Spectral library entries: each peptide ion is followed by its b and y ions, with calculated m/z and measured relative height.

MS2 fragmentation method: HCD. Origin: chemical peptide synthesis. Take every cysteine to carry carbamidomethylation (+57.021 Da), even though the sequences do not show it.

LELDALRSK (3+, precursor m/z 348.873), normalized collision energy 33
<pre>
802.48 4% <y7>
689.39 100% <y6>
574.37 62% <y5>
503.33 30% <y4>
401.74 7% <y7^2>
390.25 16% <y3>
345.20 11% <y6^2>
287.69 14% <y5^2>
252.17 1% <y4^2>
243.13 11% <b2>
234.14 7% <y2>
147.11 7% <y1>
</pre>

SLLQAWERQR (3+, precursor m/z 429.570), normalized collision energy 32
<pre>
845.44 2% <y6>
828.43 10% <b7>
600.34 4% <y9^2>
543.79 100% <y8^2>
487.25 30% <y7^2>
459.28 3% <y3>
423.22 15% <y6^2>
387.70 3% <y5^2>
303.18 3% <y2>
230.14 3% <y3^2>
201.12 12% <b2>
175.12 8% <y1>
</pre>

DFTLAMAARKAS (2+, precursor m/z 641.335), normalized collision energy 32
<pre>
1105.58 2% <b10>
1019.57 24% <y10>
977.49 3% <b9>
918.52 37% <y9>
805.43 100% <y8>
734.40 66% <y7>
679.31 1% <b6>
603.36 35% <y6>
588.81 7% <b11^2>
583.82 3% <y11^2>
548.27 8% <b5>
532.32 13% <y5>
510.29 12% <y10^2>
477.23 5% <b4>
461.28 4% <y4>
459.76 8% <y9^2>
403.22 7% <y8^2>
367.70 2% <y7^2>
364.15 38% <b3>
305.18 3% <y3>
263.10 31% <b2>
177.09 1% <y2>
</pre>

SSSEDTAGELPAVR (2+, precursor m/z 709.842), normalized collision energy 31
<pre>
1244.61 6% <y12>
1157.58 10% <y11>
1028.54 40% <y10>
977.41 1% <b10>
913.51 41% <y9>
864.32 2% <b9>
812.46 61% <y8>
741.43 100% <y7>
684.40 16% <y6>
678.26 4% <b7>
607.22 5% <b6>
555.36 34% <y5>
506.17 6% <b5>
442.28 54% <y4>
391.15 3% <b4>
345.22 3% <y3>
274.19 2% <y2>
262.10 2% <b3>
175.12 11% <y1>
175.07 9% <b2>
</pre>

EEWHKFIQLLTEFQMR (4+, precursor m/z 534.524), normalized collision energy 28
<pre>
1324.70 1% <b10>
1211.62 1% <b9>
1098.54 4% <b8>
970.48 6% <b7>
924.46 2% <y7>
857.39 1% <b6>
811.38 57% <y6>
777.90 17% <b12^2>
713.38 10% <y11^2>
710.33 38% <b5>
662.86 13% <b10^2>
639.85 9% <y10^2>
606.31 44% <b9^2>
583.31 16% <y9^2>
581.29 100% <y4>
549.77 15% <b8^2>
519.28 6% <y8^2>
485.74 4% <b7^2>
475.92 2% <b11^3>
462.73 4% <y7^2>
434.22 92% <y3>
406.19 7% <y6^2>
404.55 1% <b9^3>
306.16 55% <y2>
291.15 22% <y4^2>
259.09 5% <b2>
217.61 4% <y3^2>
175.12 17% <y1>
</pre>

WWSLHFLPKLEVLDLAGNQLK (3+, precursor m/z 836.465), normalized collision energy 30
<pre>
1537.89 11% <y14>
1312.75 10% <y12>
1199.66 34% <y11>
1070.62 32% <y10>
1068.11 28% <y19^2>
971.55 97% <y9>
970.49 72% <b7>
968.06 10% <y17^2>
882.98 25% <b14^2>
858.47 100% <y8>
857.41 24% <b6>
825.46 9% <b13^2>
769.45 41% <y14^2>
768.92 11% <b12^2>
743.44 60% <y7>
719.39 22% <b11^2>
710.34 8% <b5>
630.36 53% <y6>
598.32 23% <b9^2>
559.32 42% <y5>
502.30 8% <y4>
460.20 10% <b3>
388.26 7% <y3>
373.17 25% <b2>
260.20 23% <y2>
147.11 26% <y1>
</pre>

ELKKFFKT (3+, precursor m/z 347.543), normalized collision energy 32
<pre>
793.46 5% <b6>
670.39 19% <y5>
646.39 5% <b5>
542.30 27% <y4>
461.28 61% <b7^2>
399.75 8% <y6^2>
397.23 11% <b6^2>
395.23 45% <y3>
371.23 4% <b3>
335.70 7% <y5^2>
323.70 4% <b5^2>
271.65 7% <y4^2>
248.16 70% <y2>
120.07 100% <y1>
</pre>

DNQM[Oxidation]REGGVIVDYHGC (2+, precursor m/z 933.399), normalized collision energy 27
<pre>
1493.67 68% <b13>
1330.61 95% <b12>
1215.58 37% <b11>
1116.51 21% <b10>
1076.48 5% <y10>
1003.43 32% <b9>
875.89 79% <y15^2>
863.37 21% <y7>
844.38 100% <b15^2>
815.87 89% <b14^2>
790.31 11% <b6>
750.29 37% <y6>
665.81 11% <b12^2>
661.27 5% <b5>
651.22 53% <y5>
558.76 11% <b10^2>
536.19 100% <y4>
502.22 5% <b9^2>
373.13 100% <y3>
236.07 16% <y2>
</pre>

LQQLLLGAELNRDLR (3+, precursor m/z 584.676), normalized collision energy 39
<pre>
1156.64 1% <y10>
1043.56 2% <y9>
819.97 1% <y14^2>
755.94 14% <y13^2>
691.91 9% <y12^2>
635.37 12% <y11^2>
578.83 10% <y10^2>
522.28 10% <y9^2>
493.77 1% <y8^2>
483.29 2% <b4>
403.23 2% <y3>
393.73 3% <y6^2>
370.21 8% <b3>
288.20 100% <y2>
242.15 29% <b2>
175.12 18% <y1>
</pre>

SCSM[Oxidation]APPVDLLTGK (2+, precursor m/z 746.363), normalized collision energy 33
<pre>
1244.66 7% <y12>
1157.62 3% <y11>
1010.59 19% <y10>
939.55 100% <y9>
842.50 14% <y8>
745.45 2% <y7>
646.38 8% <y6>
553.17 7% <b5>
531.35 7% <y5>
482.14 7% <b4>
470.28 15% <y9^2>
421.75 2% <y8^2>
418.27 6% <y4>
335.10 10% <b3>
305.18 14% <y3>
248.07 17% <b2>
204.13 7% <y2>
147.11 3% <y1>
</pre>

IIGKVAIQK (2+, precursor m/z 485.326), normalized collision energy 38
<pre>
856.56 20% <y8>
743.48 100% <y7>
695.48 7% <b7>
686.46 8% <y6>
582.40 27% <b6>
558.36 39% <y5>
511.36 7% <b5>
459.29 47% <y4>
428.78 18% <y8^2>
388.26 30% <y3>
372.24 14% <y7^2>
343.73 4% <y6^2>
284.20 15% <b3>
275.17 28% <y2>
227.18 19% <b2>
147.11 32% <y1>
</pre>